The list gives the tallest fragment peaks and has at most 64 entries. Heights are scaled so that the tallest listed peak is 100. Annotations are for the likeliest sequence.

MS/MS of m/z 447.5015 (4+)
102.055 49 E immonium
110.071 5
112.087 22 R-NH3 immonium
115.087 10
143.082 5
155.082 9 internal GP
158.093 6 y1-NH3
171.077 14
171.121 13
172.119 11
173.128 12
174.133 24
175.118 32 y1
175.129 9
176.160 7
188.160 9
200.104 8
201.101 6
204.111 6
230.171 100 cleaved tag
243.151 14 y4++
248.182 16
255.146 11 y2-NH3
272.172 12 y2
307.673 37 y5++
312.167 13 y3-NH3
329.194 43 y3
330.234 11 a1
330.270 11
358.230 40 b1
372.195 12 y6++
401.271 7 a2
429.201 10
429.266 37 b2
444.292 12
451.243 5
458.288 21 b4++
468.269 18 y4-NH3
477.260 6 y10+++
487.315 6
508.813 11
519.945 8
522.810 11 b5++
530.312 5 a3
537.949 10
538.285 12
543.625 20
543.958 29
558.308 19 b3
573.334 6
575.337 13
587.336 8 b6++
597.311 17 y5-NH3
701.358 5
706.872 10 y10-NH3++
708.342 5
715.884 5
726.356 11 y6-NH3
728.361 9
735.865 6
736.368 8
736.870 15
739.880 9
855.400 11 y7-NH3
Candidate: [TMT6plex]-QAEK[TMT6plex]EEERGPR - firm
Elemental formula: C69[13C]8H129N21[15N]2O25
Backbone bonds with an ion: 10 of 10
Observed mass: 1785.977 Da
Order taken from the database: none

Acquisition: Sample origin: Mus musculus. Experimental condition: strain: C3H/10T1/2; material: cell lysate; extract: 4xS1m aptamer RNA pulldown, RNase A eluate. Proteolytic enzyme: trypsin. Fragmentation: HCD; instrument: LTQ Orbitrap Elite.